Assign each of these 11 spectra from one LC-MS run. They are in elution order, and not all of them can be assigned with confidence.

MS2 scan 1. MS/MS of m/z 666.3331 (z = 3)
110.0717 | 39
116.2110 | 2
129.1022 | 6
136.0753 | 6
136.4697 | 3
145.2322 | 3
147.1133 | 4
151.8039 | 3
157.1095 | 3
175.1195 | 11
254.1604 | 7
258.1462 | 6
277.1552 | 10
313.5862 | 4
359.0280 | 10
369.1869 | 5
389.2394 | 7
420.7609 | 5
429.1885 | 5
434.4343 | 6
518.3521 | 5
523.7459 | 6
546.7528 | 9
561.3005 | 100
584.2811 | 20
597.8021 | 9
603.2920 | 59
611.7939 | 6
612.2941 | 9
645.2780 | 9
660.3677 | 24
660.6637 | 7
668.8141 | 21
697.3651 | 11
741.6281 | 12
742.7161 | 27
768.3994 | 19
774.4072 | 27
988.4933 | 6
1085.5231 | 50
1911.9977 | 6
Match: RPDNTLATTDHNVPTTSR at M+1 (firm, 99%)
Modifications: none | Share of listed intensity explained: 70% | Residues the ladder does not order: R1-P2, N4-T5, T8-D10, P14-S17
Peak annotations: {"175.12": "y1", "561.30": "y5", "660.37": "y6", "774.41": "y7", "254.16": "b2", "369.19": "b3", "584.28": "b5", "697.37": "b6", "768.40": "b7", "1085.52": "b10", "611.79": "b11++", "668.81": "b12++", "157.11": "y1-H2O", "603.29": "b11-NH3++", "612.29": "int PDNTLA", "110.07": "H immonium"}

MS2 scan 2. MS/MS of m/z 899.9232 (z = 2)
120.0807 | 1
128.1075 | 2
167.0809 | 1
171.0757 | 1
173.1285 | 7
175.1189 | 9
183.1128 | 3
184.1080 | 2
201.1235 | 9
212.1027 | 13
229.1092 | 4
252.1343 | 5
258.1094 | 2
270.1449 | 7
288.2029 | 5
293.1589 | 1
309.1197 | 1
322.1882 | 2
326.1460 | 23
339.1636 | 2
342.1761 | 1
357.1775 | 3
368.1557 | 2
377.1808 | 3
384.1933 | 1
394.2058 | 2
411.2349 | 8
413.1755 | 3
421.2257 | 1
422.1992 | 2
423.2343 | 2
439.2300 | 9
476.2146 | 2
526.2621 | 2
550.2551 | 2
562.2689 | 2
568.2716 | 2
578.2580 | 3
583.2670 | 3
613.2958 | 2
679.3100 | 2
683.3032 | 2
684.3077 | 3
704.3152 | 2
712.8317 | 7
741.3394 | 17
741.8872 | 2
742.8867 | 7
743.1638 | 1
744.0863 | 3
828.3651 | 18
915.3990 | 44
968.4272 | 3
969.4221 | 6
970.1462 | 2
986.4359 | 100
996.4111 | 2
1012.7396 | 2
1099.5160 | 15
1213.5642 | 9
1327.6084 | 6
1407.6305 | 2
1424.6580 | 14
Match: VTSSPNNIASSGTC(cam)TFR (firm, 99%)
Modifications: carbamidomethylation on C14 | Share of listed intensity explained: 81% | Residues the ladder does not order: V1-T2
Peak annotations: {"175.12": "y1", "322.19": "y2", "423.23": "y3", "583.27": "y4", "684.31": "y5", "741.34": "y6", "828.37": "y7", "915.40": "y8", "986.44": "y9", "1099.52": "y10", "1213.56": "y11", "1327.61": "y12", "1424.66": "y13", "712.83": "y13++", "201.12": "b2", "968.43": "y9-H2O", "1407.63": "y13-NH3", "704.32": "y13-NH3++", "183.11": "b2-H2O", "270.14": "b3-H2O", "357.18": "b4-H2O", "568.27": "b6-H2O", "683.30": "b7-NH3", "173.13": "a2", "184.11": "int PN-CO", "212.10": "int PN", "326.15": "int PNN", "342.18": "int NNI", "413.18": "int SPNN", "439.23": "int PNNI", "120.08": "F immonium"}

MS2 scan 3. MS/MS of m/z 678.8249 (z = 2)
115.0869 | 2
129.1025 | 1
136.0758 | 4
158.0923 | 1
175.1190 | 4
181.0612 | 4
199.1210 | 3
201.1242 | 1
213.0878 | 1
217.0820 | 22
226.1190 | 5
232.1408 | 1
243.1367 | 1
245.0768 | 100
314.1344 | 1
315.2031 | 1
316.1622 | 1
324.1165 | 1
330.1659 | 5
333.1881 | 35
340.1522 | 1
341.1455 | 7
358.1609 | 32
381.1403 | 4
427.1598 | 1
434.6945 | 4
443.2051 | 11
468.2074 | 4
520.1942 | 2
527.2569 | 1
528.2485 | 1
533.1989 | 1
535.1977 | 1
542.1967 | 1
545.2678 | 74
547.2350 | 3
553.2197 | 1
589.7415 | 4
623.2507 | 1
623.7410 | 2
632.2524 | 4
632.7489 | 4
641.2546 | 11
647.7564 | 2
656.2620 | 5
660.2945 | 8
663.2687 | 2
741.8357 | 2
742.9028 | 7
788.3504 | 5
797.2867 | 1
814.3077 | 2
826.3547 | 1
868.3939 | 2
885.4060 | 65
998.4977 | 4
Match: DELLPQDPDTGR at M+1 (firm, 99%)
Modifications: none | Share of listed intensity explained: 82% | Residues the ladder does not order: D1-E2, P8-D9
Peak annotations: {"175.12": "y1", "232.14": "y2", "333.19": "y3", "545.27": "y5", "660.29": "y6", "788.35": "y7", "885.41": "y8", "443.21": "y8++", "998.50": "y9", "245.08": "b2", "358.16": "b3", "158.09": "y1-NH3", "316.16": "y3-NH3", "527.26": "y5-H2O", "434.69": "y8-NH3++", "340.15": "b3-H2O", "217.08": "a2", "330.17": "a3", "213.09": "int DP", "226.12": "int PQ", "314.13": "int PDT", "341.15": "int PQD"}

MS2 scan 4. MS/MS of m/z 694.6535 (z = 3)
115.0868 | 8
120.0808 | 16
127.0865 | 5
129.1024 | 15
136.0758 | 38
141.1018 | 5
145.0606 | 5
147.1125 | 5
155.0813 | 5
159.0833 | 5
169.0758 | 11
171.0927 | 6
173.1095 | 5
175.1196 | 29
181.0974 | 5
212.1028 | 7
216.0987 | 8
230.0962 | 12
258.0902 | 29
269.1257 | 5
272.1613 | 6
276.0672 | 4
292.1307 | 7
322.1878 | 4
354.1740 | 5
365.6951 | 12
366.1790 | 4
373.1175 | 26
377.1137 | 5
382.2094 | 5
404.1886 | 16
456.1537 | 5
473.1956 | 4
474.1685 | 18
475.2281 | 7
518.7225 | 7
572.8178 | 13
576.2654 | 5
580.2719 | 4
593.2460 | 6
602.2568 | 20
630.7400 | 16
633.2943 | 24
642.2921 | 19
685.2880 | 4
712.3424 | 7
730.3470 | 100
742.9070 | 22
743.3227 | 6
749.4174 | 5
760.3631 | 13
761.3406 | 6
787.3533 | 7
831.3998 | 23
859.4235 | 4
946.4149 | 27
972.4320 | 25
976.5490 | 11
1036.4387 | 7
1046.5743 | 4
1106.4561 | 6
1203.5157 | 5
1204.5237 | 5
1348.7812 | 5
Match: SGAYQTGLVPC(cam)DTPGTAGGDR at M+2 (firm, 99%)
Modifications: carbamidomethylation on C11 | Share of listed intensity explained: 63% | Residues the ladder does not order: S1-G2, Y4-Q5, T6-V9, G18-D20
Peak annotations: {"175.12": "y1", "404.19": "y4", "475.23": "y5", "576.27": "y6", "633.29": "y7", "730.35": "y8", "831.40": "y9", "946.41": "y10", "1106.46": "y11", "1203.52": "y12", "602.26": "y12++", "787.35": "y16++", "145.06": "b2", "216.10": "b3", "712.34": "y8-H2O", "593.25": "y12-H2O++", "760.36": "b8-H2O", "761.34": "b8-NH3", "859.42": "b9-H2O", "127.09": "int PG-CO", "155.08": "int PG", "230.10": "int PC(cam)-CO", "258.09": "int PC(cam)", "272.16": "int TGL", "276.07": "int C(cam)D", "292.13": "int YQ", "373.12": "int PC(cam)D", "377.11": "int C(cam)DT", "474.17": "int PC(cam)DT", "136.08": "Y immonium", "1204.52": "y12 13C"}

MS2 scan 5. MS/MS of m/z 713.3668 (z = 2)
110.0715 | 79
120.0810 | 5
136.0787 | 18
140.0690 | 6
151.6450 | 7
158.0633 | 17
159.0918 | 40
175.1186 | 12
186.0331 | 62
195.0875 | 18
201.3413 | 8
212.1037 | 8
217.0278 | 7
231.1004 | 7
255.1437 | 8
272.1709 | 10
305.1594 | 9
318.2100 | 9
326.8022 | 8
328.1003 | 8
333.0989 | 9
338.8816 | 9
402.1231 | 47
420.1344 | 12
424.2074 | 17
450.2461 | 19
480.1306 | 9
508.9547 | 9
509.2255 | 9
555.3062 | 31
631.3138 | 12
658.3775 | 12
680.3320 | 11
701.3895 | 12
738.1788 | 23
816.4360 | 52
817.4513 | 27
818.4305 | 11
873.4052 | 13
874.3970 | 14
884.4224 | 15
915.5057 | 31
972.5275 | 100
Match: AGWHGVGTAAMLPR at M+2 (firm, 99%)
Modifications: none | Share of listed intensity explained: 42% | Residues the ladder does not order: A1-H4, G7-L12
Peak annotations: {"175.12": "y1", "272.17": "y2", "816.44": "y8", "915.51": "y9", "972.53": "y10", "509.23": "b5", "255.14": "y2-NH3", "195.09": "int HG", "110.07": "H immonium", "159.09": "W immonium"}

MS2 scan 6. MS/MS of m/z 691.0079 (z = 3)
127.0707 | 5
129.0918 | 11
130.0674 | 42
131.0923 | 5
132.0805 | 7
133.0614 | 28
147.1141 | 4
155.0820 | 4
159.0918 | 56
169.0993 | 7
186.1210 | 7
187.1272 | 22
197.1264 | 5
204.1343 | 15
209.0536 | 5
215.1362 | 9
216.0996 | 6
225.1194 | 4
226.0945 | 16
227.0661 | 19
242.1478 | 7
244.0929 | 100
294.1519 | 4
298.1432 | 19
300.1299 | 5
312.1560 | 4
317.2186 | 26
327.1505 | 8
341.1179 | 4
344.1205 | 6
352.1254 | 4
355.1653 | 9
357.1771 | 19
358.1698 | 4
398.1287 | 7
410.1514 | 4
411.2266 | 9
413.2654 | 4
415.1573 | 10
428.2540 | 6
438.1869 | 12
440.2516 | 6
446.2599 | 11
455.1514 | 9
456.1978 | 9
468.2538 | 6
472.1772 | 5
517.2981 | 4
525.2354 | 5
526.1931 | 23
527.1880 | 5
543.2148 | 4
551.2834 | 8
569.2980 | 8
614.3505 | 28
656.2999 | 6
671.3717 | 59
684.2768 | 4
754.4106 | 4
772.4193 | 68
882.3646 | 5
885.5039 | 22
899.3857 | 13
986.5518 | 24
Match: DQIQN(deam)GGNAWTITGPAELGK (tentative, 55%); or DQIQNGGN(deam)AWTITGPAELGK (speculative, 35%)
Peak annotations (top candidate): {"147.11": "y1", "204.13": "y2", "317.22": "y3", "446.26": "y4", "517.30": "y5", "614.35": "y6", "671.37": "y7", "772.42": "y8", "885.50": "y9", "986.55": "y10", "244.09": "b2", "357.18": "b3", "899.39": "b9", "428.25": "y4-H2O", "754.41": "y8-H2O", "227.07": "b2-NH3", "882.36": "b9-NH3", "216.10": "a2", "155.08": "int GP", "242.15": "int QI", "300.13": "int GGNA", "344.12": "int N(deam)GGN", "411.23": "int PAEL", "159.09": "W immonium"}

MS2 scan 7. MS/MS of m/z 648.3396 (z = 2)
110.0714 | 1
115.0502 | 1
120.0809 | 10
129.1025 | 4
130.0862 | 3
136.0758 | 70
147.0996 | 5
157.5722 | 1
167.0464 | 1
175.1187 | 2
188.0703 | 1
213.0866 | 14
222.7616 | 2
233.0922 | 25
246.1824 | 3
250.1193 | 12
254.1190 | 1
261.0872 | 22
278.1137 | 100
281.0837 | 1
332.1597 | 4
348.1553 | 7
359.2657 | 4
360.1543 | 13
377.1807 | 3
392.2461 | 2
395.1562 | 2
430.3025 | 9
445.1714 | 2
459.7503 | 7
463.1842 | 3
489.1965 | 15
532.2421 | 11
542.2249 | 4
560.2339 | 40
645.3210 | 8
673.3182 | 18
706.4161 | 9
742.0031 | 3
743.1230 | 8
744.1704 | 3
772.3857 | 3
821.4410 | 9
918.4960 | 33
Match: YNVPDFEAIVK at M+1 (firm, 99%)
Modifications: none | Share of listed intensity explained: 82% | Residues the ladder does not order: Y1-N2, F6-E7, V10-K11
Peak annotations: {"246.18": "y2", "359.27": "y3", "430.30": "y4", "706.42": "y6", "821.44": "y7", "918.50": "y8", "459.75": "y8++", "278.11": "b2", "377.18": "b3", "129.10": "y1-H2O", "130.09": "y1-NH3", "261.09": "b2-NH3", "360.15": "b3-NH3", "250.12": "a2", "213.09": "int PD", "348.16": "int FEA", "463.18": "int DFEA", "489.20": "int PDFE", "560.23": "int PDFEA", "673.32": "int PDFEAI", "120.08": "F immonium", "136.08": "Y immonium"}

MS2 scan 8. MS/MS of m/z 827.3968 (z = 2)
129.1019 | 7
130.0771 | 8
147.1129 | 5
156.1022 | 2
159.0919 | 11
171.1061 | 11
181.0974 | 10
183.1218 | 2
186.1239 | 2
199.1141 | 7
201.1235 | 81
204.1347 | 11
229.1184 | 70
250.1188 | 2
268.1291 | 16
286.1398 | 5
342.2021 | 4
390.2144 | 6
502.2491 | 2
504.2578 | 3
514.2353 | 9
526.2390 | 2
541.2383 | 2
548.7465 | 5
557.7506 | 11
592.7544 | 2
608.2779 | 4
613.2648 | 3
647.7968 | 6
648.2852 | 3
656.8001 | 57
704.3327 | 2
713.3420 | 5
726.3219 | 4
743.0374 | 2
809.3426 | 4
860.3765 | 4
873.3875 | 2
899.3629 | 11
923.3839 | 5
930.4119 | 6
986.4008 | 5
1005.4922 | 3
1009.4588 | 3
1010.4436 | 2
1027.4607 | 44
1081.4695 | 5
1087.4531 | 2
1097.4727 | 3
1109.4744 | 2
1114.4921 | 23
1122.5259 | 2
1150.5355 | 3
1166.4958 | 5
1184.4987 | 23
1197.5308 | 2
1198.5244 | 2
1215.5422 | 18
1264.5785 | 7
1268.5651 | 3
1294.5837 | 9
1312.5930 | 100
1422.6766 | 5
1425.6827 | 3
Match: DIIPTSPGFAENWGK with a sodium ion in place of a proton (+21.982 Da); the site is not settled (good, 90%)
Peak annotations: {"147.11": "y1", "204.13": "y2", "390.21": "y3", "504.26": "y4", "726.32": "y6", "873.39": "y7", "930.41": "y8", "1027.46": "y9", "514.24": "y9++", "1114.49": "y10", "557.75": "y10++", "1215.54": "y11", "608.28": "y11++", "1312.59": "y12", "656.80": "y12++", "1425.68": "y13", "713.34": "y13++", "229.12": "b2", "342.20": "b3", "1150.54": "b11", "1264.58": "b12", "129.10": "y1-H2O", "186.12": "y2-H2O", "1009.46": "y9-H2O", "1010.44": "y9-NH3", "1097.47": "y10-NH3", "548.75": "y10-H2O++", "1197.53": "y11-H2O", "1198.52": "y11-NH3", "1294.58": "y12-H2O", "647.80": "y12-H2O++", "648.29": "y12-NH3++", "704.33": "y13-H2O++", "201.12": "a2", "268.13": "int PTS-H2O", "286.14": "int PTS", "159.09": "W immonium"}

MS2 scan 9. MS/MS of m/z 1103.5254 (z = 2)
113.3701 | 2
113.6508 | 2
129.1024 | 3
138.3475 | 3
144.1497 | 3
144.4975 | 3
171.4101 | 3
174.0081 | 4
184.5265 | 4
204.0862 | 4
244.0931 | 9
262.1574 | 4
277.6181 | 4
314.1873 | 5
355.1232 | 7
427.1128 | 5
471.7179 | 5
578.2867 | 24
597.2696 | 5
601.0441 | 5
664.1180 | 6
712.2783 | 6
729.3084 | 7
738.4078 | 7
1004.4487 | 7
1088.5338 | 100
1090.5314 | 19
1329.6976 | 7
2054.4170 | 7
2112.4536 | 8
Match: DQQEDLFQIPQGIDAGSSTR at M+1 (good, 90%)
Modifications: none | Share of listed intensity explained: 60% | Residues the ladder does not order: D1-Q2, Q3-L6, P10-D14, A15-R20
Peak annotations: {"578.29": "y6", "1088.53": "y11", "1329.70": "y13", "244.09": "b2", "729.31": "b6", "1004.45": "b8", "355.12": "b3-NH3", "712.28": "b6-NH3"}

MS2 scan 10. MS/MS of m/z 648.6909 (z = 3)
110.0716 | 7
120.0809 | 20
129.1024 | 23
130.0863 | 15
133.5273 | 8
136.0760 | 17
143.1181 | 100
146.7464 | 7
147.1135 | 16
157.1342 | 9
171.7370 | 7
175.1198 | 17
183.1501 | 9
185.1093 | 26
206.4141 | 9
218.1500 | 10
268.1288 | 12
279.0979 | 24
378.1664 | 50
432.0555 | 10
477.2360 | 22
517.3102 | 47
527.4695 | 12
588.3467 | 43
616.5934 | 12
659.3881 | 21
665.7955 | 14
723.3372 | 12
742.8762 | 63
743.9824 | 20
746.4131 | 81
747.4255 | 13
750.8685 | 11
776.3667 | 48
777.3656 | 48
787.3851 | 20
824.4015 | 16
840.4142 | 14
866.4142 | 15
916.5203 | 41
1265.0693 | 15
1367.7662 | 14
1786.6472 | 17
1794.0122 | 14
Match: YDVVIVGGGPAGLSAASALAR (good, 90%)
Modifications: none | Share of listed intensity explained: 35% | Residues the ladder does not order: Y1-D2, I5-G7, G8-A11, G12-S14, S17-A20
Peak annotations: {"175.12": "y1", "517.31": "y5", "588.35": "y6", "659.39": "y7", "916.52": "y10", "279.10": "b2", "378.17": "b3", "477.24": "b4", "746.41": "b7", "136.08": "Y immonium"}

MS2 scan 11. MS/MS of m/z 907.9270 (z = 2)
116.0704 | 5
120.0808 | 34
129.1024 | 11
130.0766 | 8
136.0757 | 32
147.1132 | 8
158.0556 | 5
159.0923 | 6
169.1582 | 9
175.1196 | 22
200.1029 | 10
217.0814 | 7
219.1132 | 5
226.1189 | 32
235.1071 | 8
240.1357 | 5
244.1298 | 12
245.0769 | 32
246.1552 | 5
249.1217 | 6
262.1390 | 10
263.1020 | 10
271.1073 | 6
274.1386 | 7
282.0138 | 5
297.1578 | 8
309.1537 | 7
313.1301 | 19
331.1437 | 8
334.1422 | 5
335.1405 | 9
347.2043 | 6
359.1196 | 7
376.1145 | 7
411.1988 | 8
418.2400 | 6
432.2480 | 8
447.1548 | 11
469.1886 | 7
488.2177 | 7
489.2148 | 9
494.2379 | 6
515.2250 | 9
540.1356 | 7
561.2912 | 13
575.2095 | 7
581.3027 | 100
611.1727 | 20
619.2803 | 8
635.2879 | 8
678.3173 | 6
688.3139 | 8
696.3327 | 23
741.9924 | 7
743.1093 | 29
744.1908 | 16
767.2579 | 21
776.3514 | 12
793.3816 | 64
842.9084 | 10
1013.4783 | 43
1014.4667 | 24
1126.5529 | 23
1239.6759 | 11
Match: DEMAQLLGYPN(deam)YATAR at M+1 (good, 90%)
Modifications: deamidation on N11 | Share of listed intensity explained: 52% | Residues the ladder does not order: D1-E2, G8-Y9
Peak annotations: {"175.12": "y1", "246.16": "y2", "347.20": "y3", "418.24": "y4", "581.30": "y5", "696.33": "y6", "793.38": "y7", "1013.48": "y9", "1126.55": "y10", "245.08": "b2", "376.11": "b3", "447.15": "b4", "575.21": "b5", "678.32": "y6-H2O", "776.35": "y7-NH3", "217.08": "a2", "200.10": "int AQ", "226.12": "int ATA-H2O", "235.11": "int YA", "244.13": "int ATA", "331.14": "int MAQ", "136.08": "Y immonium"}

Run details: Sample source (organism): Cercospora armoraciae. Sample conditions: material: hyphal exudate droplets; medium: potato dextrose agar; time: 20 days growth. Peptides were generated by digestion with trypsin. MS instrument: Orbitrap Fusion Lumos.